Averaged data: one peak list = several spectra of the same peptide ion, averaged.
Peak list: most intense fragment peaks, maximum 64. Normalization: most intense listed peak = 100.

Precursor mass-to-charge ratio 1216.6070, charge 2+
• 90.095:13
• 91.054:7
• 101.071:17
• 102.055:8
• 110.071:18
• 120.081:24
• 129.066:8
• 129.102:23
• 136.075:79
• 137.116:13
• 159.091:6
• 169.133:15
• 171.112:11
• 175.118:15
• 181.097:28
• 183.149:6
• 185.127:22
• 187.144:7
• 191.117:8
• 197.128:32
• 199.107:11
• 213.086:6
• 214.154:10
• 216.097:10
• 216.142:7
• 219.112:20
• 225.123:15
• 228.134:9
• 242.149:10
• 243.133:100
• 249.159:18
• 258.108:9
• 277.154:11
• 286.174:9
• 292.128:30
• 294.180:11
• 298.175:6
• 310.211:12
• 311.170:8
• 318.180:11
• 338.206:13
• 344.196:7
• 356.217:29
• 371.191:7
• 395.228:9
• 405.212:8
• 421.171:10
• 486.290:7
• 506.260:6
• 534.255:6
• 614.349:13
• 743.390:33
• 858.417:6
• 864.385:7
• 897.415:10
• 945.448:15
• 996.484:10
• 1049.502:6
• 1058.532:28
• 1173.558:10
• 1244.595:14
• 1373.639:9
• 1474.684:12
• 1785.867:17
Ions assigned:
- imm(Q), 101.071
- a1, 102.055
- imm(Y), 136.075
- internal-PT-CO, 171.112
- internal-PT-H2O, 181.097
- y1, 185.127
- internal-PT, 199.107
- b2-H2O, 225.123
- b2, 243.133
- internal-IY-CO, 249.159
- internal-EQ, 258.108
- internal-IY, 277.154
- y2, 286.174
- internal-YQ, 292.128
- b3-H2O, 338.206
- b3, 356.217
- internal-IYQ, 405.212
- y4, 486.290
- y5, 614.349
- y6, 743.390
- y7, 858.417
- y8, 945.448
- y9, 1058.532
- y10, 1173.558
- y11, 1244.595
- y12, 1373.639
- y13, 1474.684
- y16, 1785.867
Sequence: ELIYQPTLTEADLSDEQTVTR[Label:13C(6)15N(4)]
Probability correct: 0.99
Modifications: a heavy SILAC label on R21
Formula: C98[13C]6H168N22[15N]4O40
Monoisotopic mass: 2431.1994 Da
Explained intensity: 59%
Source protein: DNA gyrase subunit B (gyrB, P0AES6)
Residues: 608-628
Residues whose order the peaks leave open: E1-L2, Y4-Q5, P6-L8, T18-V19

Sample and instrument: Origin (species): Escherichia coli. MS2 fragmentation method: HCD.